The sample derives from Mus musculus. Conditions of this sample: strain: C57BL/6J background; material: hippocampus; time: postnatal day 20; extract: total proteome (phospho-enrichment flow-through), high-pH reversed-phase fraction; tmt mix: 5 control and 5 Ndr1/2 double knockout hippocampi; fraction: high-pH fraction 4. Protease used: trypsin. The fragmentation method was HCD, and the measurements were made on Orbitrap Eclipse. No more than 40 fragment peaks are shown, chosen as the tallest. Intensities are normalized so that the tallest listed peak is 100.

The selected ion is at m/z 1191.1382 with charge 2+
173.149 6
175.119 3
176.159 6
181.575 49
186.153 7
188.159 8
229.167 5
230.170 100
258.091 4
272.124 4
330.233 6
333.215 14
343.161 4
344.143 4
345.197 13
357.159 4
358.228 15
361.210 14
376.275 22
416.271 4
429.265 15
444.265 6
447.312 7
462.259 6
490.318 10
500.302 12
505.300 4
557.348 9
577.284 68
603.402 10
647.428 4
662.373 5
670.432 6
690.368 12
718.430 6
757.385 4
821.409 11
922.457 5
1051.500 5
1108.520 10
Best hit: (tmt)-MTDIMTEGITIVEDINK(tmt)
How sure: firm
Molecular formula: C97[13C]8H179N21[15N]2O34S2
Calculated mass: 2380.2635 Da
Explained intensity: 60%
Backbone bonds with an ion: 12 of 16
Taxon: Mus musculus
Stretches of unproven order: I9-E13
Fragment annotation:
376.275 → y1
490.318 → y2
603.402 → y3
718.430 → y4
361.210 → b1
462.259 → b2
577.284 → b3
690.368 → b4
821.409 → b5
922.457 → b6
1051.500 → b7
1108.520 → b8
333.215 → a1
662.373 → a4
343.161 → internal DIN
344.143 → internal VED
230.170 → intact tag